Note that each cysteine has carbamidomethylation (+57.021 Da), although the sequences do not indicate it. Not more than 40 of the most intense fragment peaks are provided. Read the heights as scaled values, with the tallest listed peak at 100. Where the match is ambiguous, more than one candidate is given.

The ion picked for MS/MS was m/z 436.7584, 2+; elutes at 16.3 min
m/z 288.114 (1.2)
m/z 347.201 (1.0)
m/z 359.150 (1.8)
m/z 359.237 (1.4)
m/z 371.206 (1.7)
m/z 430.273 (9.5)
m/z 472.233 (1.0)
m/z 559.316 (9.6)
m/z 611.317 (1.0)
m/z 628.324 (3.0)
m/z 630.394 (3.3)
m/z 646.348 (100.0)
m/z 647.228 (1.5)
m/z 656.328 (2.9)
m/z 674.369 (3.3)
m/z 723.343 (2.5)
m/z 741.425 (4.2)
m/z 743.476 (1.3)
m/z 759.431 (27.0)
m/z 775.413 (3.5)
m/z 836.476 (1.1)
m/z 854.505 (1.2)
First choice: ILSEAAIR - secure, 99%
Mods: none
Elemental formula: C38H69N11O12
Calculated mass: 871.5127 Da
Mass error: -12.0 ppm
Intensity explained: 83%
Bonds covered: 5 of 7
Measured neutral mass: 871.502 Da
Order not shown by the fragments: A6-R8
Marked peaks:
359.237 → y3
430.273 → y4
559.316 → y5
646.348 → y6
759.431 → y7
741.425 → y7-H2O

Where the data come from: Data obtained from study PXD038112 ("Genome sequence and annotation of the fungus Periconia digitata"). The material is from Periconia digitata. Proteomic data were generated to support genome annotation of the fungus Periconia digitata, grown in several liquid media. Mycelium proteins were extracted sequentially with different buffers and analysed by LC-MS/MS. Conditions of this sample: strain: Y3 (CNCM I-4278); material: mycelium. For digestion, trypsin was used. MS used: timsTOF Pro.